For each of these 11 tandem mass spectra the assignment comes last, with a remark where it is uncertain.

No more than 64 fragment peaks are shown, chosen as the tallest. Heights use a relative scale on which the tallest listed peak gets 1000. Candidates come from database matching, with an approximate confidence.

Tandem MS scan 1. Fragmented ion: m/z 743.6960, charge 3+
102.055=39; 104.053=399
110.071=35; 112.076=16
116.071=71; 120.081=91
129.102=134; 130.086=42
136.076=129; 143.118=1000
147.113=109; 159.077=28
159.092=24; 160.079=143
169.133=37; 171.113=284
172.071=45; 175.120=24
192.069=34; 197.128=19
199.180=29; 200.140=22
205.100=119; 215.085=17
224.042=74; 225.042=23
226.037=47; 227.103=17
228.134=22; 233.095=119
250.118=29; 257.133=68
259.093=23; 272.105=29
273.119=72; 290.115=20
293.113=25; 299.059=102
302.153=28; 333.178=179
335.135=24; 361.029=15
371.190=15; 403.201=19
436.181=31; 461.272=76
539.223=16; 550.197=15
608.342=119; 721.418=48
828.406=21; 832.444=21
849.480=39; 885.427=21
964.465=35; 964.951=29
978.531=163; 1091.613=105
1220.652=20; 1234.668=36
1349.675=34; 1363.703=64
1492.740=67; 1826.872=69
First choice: GIMTGNYEEE(me)IEQLFKGEK
Probability correct: 0.40
Also possible: GIMTGNYEE(me)EIEQLFKGEK (confidence 0.40); GIMTGNYE(me)EEIEQLFKGEK (confidence 0.10)
These differ only in where the modification sits.
From protein: Methylthioribose-1-phosphate isomerase (mtnA, O31662) | Location: 333-351
Marked peaks, taking the likeliest candidate:
102.055=39 "E immonium"; 104.053=399 "M immonium"
110.071=35 "?"; 112.076=16 "?"
116.071=71 "?"; 120.081=91 "F immonium"
129.102=134 "y1-H2O"; 130.086=42 "y1-NH3"
136.076=129 "Y immonium"; 143.118=1000 "a2"
147.113=109 "y1"; 159.077=28 "internal TG"
159.092=24 "?"; 160.079=143 "?"
169.133=37 "?"; 171.113=284 "b2"
172.071=45 "internal GN"; 175.120=24 "?"
192.069=34 "?"; 197.128=19 "?"
199.180=29 "?"; 200.140=22 "?"
205.100=119 "internal MT-CO"; 215.085=17 "internal MT-H2O"
224.042=74 "?"; 225.042=23 "?"
226.037=47 "?"; 227.103=17 "?"
228.134=22 "?"; 233.095=119 "internal MT"
250.118=29 "?"; 257.133=68 "?"
259.093=23 "internal EE"; 272.105=29 "internal MTG-H2O"
273.119=72 "internal TGN"; 290.115=20 "internal MTG"
293.113=25 "internal YE"; 299.059=102 "?"
302.153=28 "b3"; 333.178=179 "y3"
335.135=24 "internal GNY"; 361.029=15 "?"
371.190=15 "internal IEQ"; 403.201=19 "b4"
436.181=31 "internal TGNY"; 461.272=76 "y4"
539.223=16 "?"; 550.197=15 "?"
608.342=119 "y5"; 721.418=48 "y6"
828.406=21 "y13++"; 832.444=21 "y7-NH3"
849.480=39 "y7"; 885.427=21 "y14++"
964.465=35 "y16++"; 964.951=29 "?"
978.531=163 "y8"; 1091.613=105 "y9"
1220.652=20 "?"; 1234.668=36 "y10"
1349.675=34 "?"; 1363.703=64 "y11"
1492.740=67 "y12"; 1826.872=69 "y15"

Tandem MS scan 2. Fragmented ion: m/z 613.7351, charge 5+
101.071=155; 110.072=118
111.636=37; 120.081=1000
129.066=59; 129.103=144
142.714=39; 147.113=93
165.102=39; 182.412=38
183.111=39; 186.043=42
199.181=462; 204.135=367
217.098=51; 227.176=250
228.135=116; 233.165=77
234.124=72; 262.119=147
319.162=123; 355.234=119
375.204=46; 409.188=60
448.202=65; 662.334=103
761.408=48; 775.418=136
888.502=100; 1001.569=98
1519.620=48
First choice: ILFNFQQLLSQHKEELAHLITIEN(deam)GK
Probability correct: 0.90
Intensity explained: 83% | Cleavages seen: 8 of 25 | From protein: Malonate-semialdehyde dehydrogenase (iolA, P42412) | Location: 71-96
Marked peaks:
101.071=155 "Q immonium"; 110.072=118 "H immonium"
111.636=37 "?"; 120.081=1000 "F immonium"
129.066=59 "?"; 129.103=144 "y1-H2O"
142.714=39 "?"; 147.113=93 "y1"
165.102=39 "?"; 182.412=38 "?"
183.111=39 "?"; 186.043=42 "?"
199.181=462 "a2"; 204.135=367 "y2"
217.098=51 "?"; 227.176=250 "b2"
228.135=116 "?"; 233.165=77 "?"
234.124=72 "internal FN-CO"; 262.119=147 "internal FN"
319.162=123 "y3"; 355.234=119 "internal QLL"
375.204=46 "internal LFN"; 409.188=60 "internal FNF"
448.202=65 "y4"; 662.334=103 "y6"
761.408=48 "?"; 775.418=136 "y7"
888.502=100 "y8"; 1001.569=98 "?"
1519.620=48 "?"

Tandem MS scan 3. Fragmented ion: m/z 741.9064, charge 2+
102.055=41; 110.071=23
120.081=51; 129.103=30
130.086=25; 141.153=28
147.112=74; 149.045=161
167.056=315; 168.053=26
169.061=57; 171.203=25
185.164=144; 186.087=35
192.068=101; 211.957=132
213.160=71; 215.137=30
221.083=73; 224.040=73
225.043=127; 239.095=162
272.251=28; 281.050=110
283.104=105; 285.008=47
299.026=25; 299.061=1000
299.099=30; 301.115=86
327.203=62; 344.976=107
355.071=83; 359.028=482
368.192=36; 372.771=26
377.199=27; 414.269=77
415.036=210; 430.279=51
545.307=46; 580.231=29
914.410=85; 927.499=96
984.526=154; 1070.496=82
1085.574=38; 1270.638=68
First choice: IVNATGPWVDQLR(me)
Probability correct: 0.30
Also possible: IVNATGPWVD(me)QLR (confidence 0.05); anything else (confidence 0.65)
These differ only in where the modification sits.
Marked peaks, taking the likeliest candidate:
102.055=41 "?"; 110.071=23 "?"
120.081=51 "?"; 129.103=30 "?"
130.086=25 "?"; 141.153=28 "?"
147.112=74 "?"; 149.045=161 "?"
167.056=315 "?"; 168.053=26 "?"
169.061=57 "?"; 171.203=25 "?"
185.164=144 "a2"; 186.087=35 "?"
192.068=101 "?"; 211.957=132 "?"
213.160=71 "b2"; 215.137=30 "?"
221.083=73 "?"; 224.040=73 "?"
225.043=127 "?"; 239.095=162 "?"
272.251=28 "?"; 281.050=110 "?"
283.104=105 "?"; 285.008=47 "?"
299.026=25 "?"; 299.061=1000 "?"
299.099=30 "?"; 301.115=86 "?"
327.203=62 "b3"; 344.976=107 "?"
355.071=83 "?"; 359.028=482 "?"
368.192=36 "?"; 372.771=26 "?"
377.199=27 "?"; 414.269=77 "?"
415.036=210 "?"; 430.279=51 "y3"
545.307=46 "y4"; 580.231=29 "?"
914.410=85 "?"; 927.499=96 "y7"
984.526=154 "y8"; 1070.496=82 "?"
1085.574=38 "y9"; 1270.638=68 "y11"

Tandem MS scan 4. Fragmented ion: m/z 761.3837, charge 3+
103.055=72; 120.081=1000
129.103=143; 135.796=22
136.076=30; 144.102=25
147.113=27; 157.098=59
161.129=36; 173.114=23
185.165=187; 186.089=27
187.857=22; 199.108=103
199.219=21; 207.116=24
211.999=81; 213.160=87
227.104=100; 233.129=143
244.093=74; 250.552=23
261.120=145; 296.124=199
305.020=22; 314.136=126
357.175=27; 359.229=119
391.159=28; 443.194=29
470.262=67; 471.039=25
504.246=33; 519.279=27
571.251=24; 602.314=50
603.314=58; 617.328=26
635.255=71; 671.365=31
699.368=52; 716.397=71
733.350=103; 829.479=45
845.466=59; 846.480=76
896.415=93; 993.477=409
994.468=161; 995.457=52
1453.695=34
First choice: LVFNEILPESFPYMNE(me)PTK
Probability correct: 0.30
Also possible: LVFNEILPESFPYMNEPTK(me) (confidence 0.05); anything else (confidence 0.65)
These differ only in where the modification sits.
Marked peaks, taking the likeliest candidate:
103.055=72 "?"; 120.081=1000 "F immonium"
129.103=143 "y1-H2O"; 135.796=22 "?"
136.076=30 "Y immonium"; 144.102=25 "?"
147.113=27 "y1"; 157.098=59 "?"
161.129=36 "?"; 173.114=23 "?"
185.165=187 "a2"; 186.089=27 "?"
187.857=22 "?"; 199.108=103 "internal PT"
199.219=21 "?"; 207.116=24 "?"
211.999=81 "?"; 213.160=87 "b2"
227.104=100 "internal PE"; 233.129=143 "?"
244.093=74 "internal NE"; 250.552=23 "?"
261.120=145 "?"; 296.124=199 "internal PES-H2O"
305.020=22 "?"; 314.136=126 "internal PES"
357.175=27 "internal NEI"; 359.229=119 "?"
391.159=28 "internal FNE"; 443.194=29 "?"
470.262=67 "y4-H2O"; 471.039=25 "?"
504.246=33 "internal FNEI"; 519.279=27 "?"
571.251=24 "?"; 602.314=50 "y5"
603.314=58 "b5"; 617.328=26 "?"
635.255=71 "?"; 671.365=31 "?"
699.368=52 "b6-NH3"; 716.397=71 "b6"
733.350=103 "y6"; 829.479=45 "b7"
845.466=59 "?"; 846.480=76 "?"
896.415=93 "y7"; 993.477=409 "y8"
994.468=161 "?"; 995.457=52 "?"
1453.695=34 "?"

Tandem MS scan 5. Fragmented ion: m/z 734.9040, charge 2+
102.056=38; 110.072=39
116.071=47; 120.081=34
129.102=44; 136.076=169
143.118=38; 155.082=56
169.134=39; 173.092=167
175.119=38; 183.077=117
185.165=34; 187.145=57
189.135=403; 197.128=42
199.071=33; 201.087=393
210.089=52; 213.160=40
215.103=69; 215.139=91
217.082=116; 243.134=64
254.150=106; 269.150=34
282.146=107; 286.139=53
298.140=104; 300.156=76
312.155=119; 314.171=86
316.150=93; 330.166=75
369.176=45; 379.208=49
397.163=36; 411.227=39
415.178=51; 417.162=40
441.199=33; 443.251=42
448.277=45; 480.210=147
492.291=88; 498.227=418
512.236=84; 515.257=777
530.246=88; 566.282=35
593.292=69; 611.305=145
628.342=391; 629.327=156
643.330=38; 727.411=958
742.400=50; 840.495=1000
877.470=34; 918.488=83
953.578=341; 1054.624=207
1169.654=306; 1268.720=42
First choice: EAVDTLIVIPNDR(me)
Probability correct: 0.50
Also possible: EAVDTLIVIPND(me)R (confidence 0.40)
These differ only in where the modification sits.
From protein: Cell division protein FtsZ (ftsZ, P17865) | Location: 156-168
Marked peaks, taking the likeliest candidate:
102.056=38 "a1"; 110.072=39 "?"
116.071=47 "?"; 120.081=34 "?"
129.102=44 "?"; 136.076=169 "?"
143.118=38 "?"; 155.082=56 "?"
169.134=39 "?"; 173.092=167 "a2"
175.119=38 "?"; 183.077=117 "b2-H2O"
185.165=34 "internal IV-CO"; 187.145=57 "internal TL-CO"
189.135=403 "y1"; 197.128=42 "internal TL-H2O"
199.071=33 "internal DT-H2O"; 201.087=393 "b2"
210.089=52 "?"; 213.160=40 "internal IV"
215.103=69 "internal VD"; 215.139=91 "internal TL"
217.082=116 "internal DT"; 243.134=64 "?"
254.150=106 "?"; 269.150=34 "?"
282.146=107 "b3-H2O"; 286.139=53 "internal AVD"
298.140=104 "internal VDT-H2O"; 300.156=76 "b3"
312.155=119 "internal DTL-H2O"; 314.171=86 "?"
316.150=93 "internal VDT"; 330.166=75 "internal DTL"
369.176=45 "?"; 379.208=49 "?"
397.163=36 "?"; 411.227=39 "?"
415.178=51 "?"; 417.162=40 "?"
441.199=33 "?"; 443.251=42 "internal DTLI"
448.277=45 "?"; 480.210=147 "?"
492.291=88 "?"; 498.227=418 "?"
512.236=84 "?"; 515.257=777 "y4"
530.246=88 "?"; 566.282=35 "?"
593.292=69 "?"; 611.305=145 "b6-H2O"
628.342=391 "y5"; 629.327=156 "?"
643.330=38 "?"; 727.411=958 "y6"
742.400=50 "b7"; 840.495=1000 "y7"
877.470=34 "?"; 918.488=83 "?"
953.578=341 "y8"; 1054.624=207 "y9"
1169.654=306 "y10"; 1268.720=42 "y11"

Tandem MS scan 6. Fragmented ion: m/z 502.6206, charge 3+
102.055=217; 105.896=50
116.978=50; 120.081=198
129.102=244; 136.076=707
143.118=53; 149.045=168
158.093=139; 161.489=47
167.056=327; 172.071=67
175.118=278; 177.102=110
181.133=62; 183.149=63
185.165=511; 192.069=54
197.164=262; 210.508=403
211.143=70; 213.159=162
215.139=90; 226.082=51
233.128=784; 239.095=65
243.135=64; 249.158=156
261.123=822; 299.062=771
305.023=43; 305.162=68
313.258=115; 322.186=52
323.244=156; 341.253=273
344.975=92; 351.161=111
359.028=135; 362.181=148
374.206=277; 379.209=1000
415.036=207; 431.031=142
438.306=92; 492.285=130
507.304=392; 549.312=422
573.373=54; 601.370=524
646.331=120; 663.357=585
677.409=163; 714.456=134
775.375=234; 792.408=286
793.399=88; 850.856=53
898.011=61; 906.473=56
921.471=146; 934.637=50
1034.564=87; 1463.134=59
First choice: KVLPYLENGIGFR
Probability correct: 0.99
Intensity explained: 65% | Cleavages seen: 10 of 12 | From protein: DNA-directed RNA polymerase subunit beta (rpoB, P37870) | Location: 317-329 | Peptide ends: one end was not made by the enzyme
Marked peaks:
102.055=217 "E immonium"; 105.896=50 "?"
116.978=50 "?"; 120.081=198 "F immonium"
129.102=244 "?"; 136.076=707 "Y immonium"
143.118=53 "?"; 149.045=168 "?"
158.093=139 "y1-NH3"; 161.489=47 "?"
167.056=327 "?"; 172.071=67 "internal NG"
175.118=278 "y1"; 177.102=110 "?"
181.133=62 "?"; 183.149=63 "?"
185.165=511 "internal VL-CO"; 192.069=54 "?"
197.164=262 "?"; 210.508=403 "?"
211.143=70 "b2-NH3"; 213.159=162 "internal VL"
215.139=90 "internal LE-CO"; 226.082=51 "?"
233.128=784 "internal PY-CO"; 239.095=65 "?"
243.135=64 "internal LE"; 249.158=156 "?"
261.123=822 "internal PY"; 299.062=771 "?"
305.023=43 "?"; 305.162=68 "y2-NH3"
313.258=115 "a3"; 322.186=52 "y2"
323.244=156 "b3-H2O"; 341.253=273 "b3"
344.975=92 "?"; 351.161=111 "?"
359.028=135 "?"; 362.181=148 "y3-NH3"
374.206=277 "internal LPY"; 379.209=1000 "y3"
415.036=207 "?"; 431.031=142 "?"
438.306=92 "b4"; 492.285=130 "y4"
507.304=392 "?"; 549.312=422 "y5"
573.373=54 "a5"; 601.370=524 "b5"
646.331=120 "y6-NH3"; 663.357=585 "y6"
677.409=163 "?"; 714.456=134 "b6"
775.375=234 "y7-NH3"; 792.408=286 "y7"
793.399=88 "?"; 850.856=53 "?"
898.011=61 "?"; 906.473=56 "?"
921.471=146 "?"; 934.637=50 "?"
1034.564=87 "?"; 1463.134=59 "?"

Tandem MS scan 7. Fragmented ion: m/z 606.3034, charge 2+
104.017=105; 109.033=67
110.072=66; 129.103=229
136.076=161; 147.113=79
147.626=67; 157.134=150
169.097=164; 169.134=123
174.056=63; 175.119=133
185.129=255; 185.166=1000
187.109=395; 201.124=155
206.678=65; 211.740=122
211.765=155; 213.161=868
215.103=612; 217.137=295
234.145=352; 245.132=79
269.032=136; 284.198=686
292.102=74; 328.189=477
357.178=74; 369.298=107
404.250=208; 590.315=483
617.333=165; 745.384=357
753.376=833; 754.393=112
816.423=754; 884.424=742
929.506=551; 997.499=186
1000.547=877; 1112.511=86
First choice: VDIMYGEGISK
Probability correct: 0.99
Intensity explained: 39% | Cleavages seen: 8 of 10 | From protein: Protein RecA (recA, P16971) | Location: 258-268 | Peptide ends: one end was not made by the enzyme
Marked peaks:
104.017=105 "?"; 109.033=67 "?"
110.072=66 "?"; 129.103=229 "y1-H2O"
136.076=161 "Y immonium"; 147.113=79 "y1"
147.626=67 "?"; 157.134=150 "?"
169.097=164 "?"; 169.134=123 "?"
174.056=63 "?"; 175.119=133 "?"
185.129=255 "?"; 185.166=1000 "?"
187.109=395 "a2"; 201.124=155 "?"
206.678=65 "?"; 211.740=122 "?"
211.765=155 "?"; 213.161=868 "?"
215.103=612 "b2"; 217.137=295 "?"
234.145=352 "y2"; 245.132=79 "?"
269.032=136 "?"; 284.198=686 "?"
292.102=74 "?"; 328.189=477 "b3"
357.178=74 "internal GEGI"; 369.298=107 "?"
404.250=208 "y4"; 590.315=483 "y6"
617.333=165 "?"; 745.384=357 "?"
753.376=833 "y7"; 754.393=112 "?"
816.423=754 "?"; 884.424=742 "y8"
929.506=551 "?"; 997.499=186 "y9"
1000.547=877 "?"; 1112.511=86 "y10"

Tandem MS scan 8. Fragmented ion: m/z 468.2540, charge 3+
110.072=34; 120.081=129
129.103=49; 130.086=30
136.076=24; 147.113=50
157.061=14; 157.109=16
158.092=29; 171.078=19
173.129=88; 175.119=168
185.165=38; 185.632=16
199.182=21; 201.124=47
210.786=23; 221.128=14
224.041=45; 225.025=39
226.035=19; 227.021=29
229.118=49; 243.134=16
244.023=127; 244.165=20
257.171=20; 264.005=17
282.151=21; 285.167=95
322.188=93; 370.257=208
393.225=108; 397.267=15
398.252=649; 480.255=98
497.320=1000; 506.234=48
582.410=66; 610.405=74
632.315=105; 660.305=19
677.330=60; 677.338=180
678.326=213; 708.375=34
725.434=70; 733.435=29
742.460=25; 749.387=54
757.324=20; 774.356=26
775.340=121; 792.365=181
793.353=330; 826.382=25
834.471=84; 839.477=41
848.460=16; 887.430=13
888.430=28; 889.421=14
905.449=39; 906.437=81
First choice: RGAIVIDN(-nh3)TSAFR
Probability correct: 0.60
Also possible: anything else (confidence 0.40)
Marked peaks:
110.072=34 "?"; 120.081=129 "F immonium"
129.103=49 "?"; 130.086=30 "?"
136.076=24 "?"; 147.113=50 "?"
157.061=14 "?"; 157.109=16 "y1-H2O"
158.092=29 "y1-NH3"; 171.078=19 "?"
173.129=88 "?"; 175.119=168 "y1"
185.165=38 "?"; 185.632=16 "?"
199.182=21 "?"; 201.124=47 "internal ID-CO"
210.786=23 "?"; 221.128=14 "?"
224.041=45 "?"; 225.025=39 "?"
226.035=19 "?"; 227.021=29 "?"
229.118=49 "internal ID"; 243.134=16 "?"
244.023=127 "?"; 244.165=20 "?"
257.171=20 "a3"; 264.005=17 "?"
282.151=21 "y5-H2O++"; 285.167=95 "b3"
322.188=93 "y2"; 370.257=208 "a4"
393.225=108 "y3"; 397.267=15 "?"
398.252=649 "b4"; 480.255=98 "y4"
497.320=1000 "b5"; 506.234=48 "?"
582.410=66 "a6"; 610.405=74 "b6"
632.315=105 "?"; 660.305=19 "y6-H2O"
677.330=60 "?"; 677.338=180 "?"
678.326=213 "y6"; 708.375=34 "?"
725.434=70 "b7"; 733.435=29 "?"
742.460=25 "?"; 749.387=54 "?"
757.324=20 "?"; 774.356=26 "?"
775.340=121 "y7-H2O"; 792.365=181 "?"
793.353=330 "y7"; 826.382=25 "?"
834.471=84 "?"; 839.477=41 "?"
848.460=16 "?"; 887.430=13 "?"
888.430=28 "y8-H2O"; 889.421=14 "?"
905.449=39 "?"; 906.437=81 "y8"

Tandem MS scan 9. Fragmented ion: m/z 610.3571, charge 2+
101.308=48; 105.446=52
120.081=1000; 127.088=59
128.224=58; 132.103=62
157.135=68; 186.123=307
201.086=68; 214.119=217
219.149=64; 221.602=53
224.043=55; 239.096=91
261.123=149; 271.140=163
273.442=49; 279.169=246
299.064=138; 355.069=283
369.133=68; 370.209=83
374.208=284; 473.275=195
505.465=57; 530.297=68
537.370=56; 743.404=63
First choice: NVGVPYIVVFL
Probability correct: 0.99
Intensity explained: 67% | Cleavages seen: 6 of 10 | From protein: Elongation factor Tu (tuf, P33166) | Location: 126-136 | Peptide ends: one end was not made by the enzyme
Marked peaks:
101.308=48 "?"; 105.446=52 "?"
120.081=1000 "F immonium"; 127.088=59 "?"
128.224=58 "?"; 132.103=62 "y1"
157.135=68 "?"; 186.123=307 "a2"
201.086=68 "?"; 214.119=217 "b2"
219.149=64 "?"; 221.602=53 "?"
224.043=55 "?"; 239.096=91 "?"
261.123=149 "internal PY"; 271.140=163 "b3"
273.442=49 "?"; 279.169=246 "y2"
299.064=138 "?"; 355.069=283 "?"
369.133=68 "?"; 370.209=83 "b4"
374.208=284 "internal PYI"; 473.275=195 "internal VPYI"
505.465=57 "?"; 530.297=68 "?"
537.370=56 "?"; 743.404=63 "b7"

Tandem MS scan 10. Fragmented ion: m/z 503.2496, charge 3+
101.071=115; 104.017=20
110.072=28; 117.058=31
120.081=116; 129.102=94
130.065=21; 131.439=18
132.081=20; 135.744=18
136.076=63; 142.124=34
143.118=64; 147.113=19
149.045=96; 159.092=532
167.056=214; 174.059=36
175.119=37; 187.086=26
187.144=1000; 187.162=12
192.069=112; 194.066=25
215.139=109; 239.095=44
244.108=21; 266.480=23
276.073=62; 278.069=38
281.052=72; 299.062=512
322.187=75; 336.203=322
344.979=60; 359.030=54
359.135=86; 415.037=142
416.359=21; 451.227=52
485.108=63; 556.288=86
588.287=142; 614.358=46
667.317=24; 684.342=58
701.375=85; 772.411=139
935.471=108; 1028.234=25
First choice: no peptide assigned

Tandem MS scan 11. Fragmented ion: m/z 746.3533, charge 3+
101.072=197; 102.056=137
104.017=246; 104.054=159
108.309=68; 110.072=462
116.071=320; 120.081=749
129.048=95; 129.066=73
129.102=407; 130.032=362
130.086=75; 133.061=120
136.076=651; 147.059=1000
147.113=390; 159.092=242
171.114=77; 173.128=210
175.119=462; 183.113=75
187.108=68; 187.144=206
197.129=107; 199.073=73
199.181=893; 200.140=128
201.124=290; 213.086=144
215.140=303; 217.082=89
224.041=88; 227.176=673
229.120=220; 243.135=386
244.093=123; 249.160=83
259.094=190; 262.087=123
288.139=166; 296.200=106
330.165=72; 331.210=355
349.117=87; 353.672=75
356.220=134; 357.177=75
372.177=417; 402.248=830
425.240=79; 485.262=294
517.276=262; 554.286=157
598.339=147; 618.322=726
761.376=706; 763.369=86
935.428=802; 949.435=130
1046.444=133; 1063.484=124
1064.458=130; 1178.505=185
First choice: ILEELSSC[+71.0371]LDQC[+71.0371]E[+14.0157]TDAGVR
Probability correct: 0.40
Also possible: anything else (confidence 0.60)
Marked peaks:
101.072=197 "Q immonium"; 102.056=137 "E immonium"
104.017=246 "?"; 104.054=159 "?"
108.309=68 "?"; 110.072=462 "?"
116.071=320 "?"; 120.081=749 "?"
129.048=95 "?"; 129.066=73 "?"
129.102=407 "?"; 130.032=362 "?"
130.086=75 "?"; 133.061=120 "?"
136.076=651 "?"; 147.059=1000 "?"
147.113=390 "?"; 159.092=242 "?"
171.114=77 "?"; 173.128=210 "?"
175.119=462 "y1"; 183.113=75 "?"
187.108=68 "?"; 187.144=206 "?"
197.129=107 "?"; 199.073=73 "?"
199.181=893 "a2"; 200.140=128 "?"
201.124=290 "?"; 213.086=144 "?"
215.140=303 "?"; 217.082=89 "?"
224.041=88 "?"; 227.176=673 "b2"
229.120=220 "?"; 243.135=386 "?"
244.093=123 "internal DAG"; 249.160=83 "?"
259.094=190 "?"; 262.087=123 "?"
288.139=166 "?"; 296.200=106 "?"
330.165=72 "internal ELS"; 331.210=355 "y3"
349.117=87 "internal SSC[+71.0371]"; 353.672=75 "?"
356.220=134 "b3"; 357.177=75 "internal LDQ"
372.177=417 "internal LEE"; 402.248=830 "y4"
425.240=79 "?"; 485.262=294 "b4"
517.276=262 "y5"; 554.286=157 "?"
598.339=147 "b5"; 618.322=726 "y6"
761.376=706 "y7"; 763.369=86 "?"
935.428=802 "y8"; 949.435=130 "?"
1046.444=133 "?"; 1063.484=124 "y9"
1064.458=130 "?"; 1178.505=185 "y10"

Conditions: In terms of species, the sample is from Bacillus subtilis subsp. subtilis str. 168. Peptides were generated by digestion with trypsin. The peptides were measured on Q Exactive.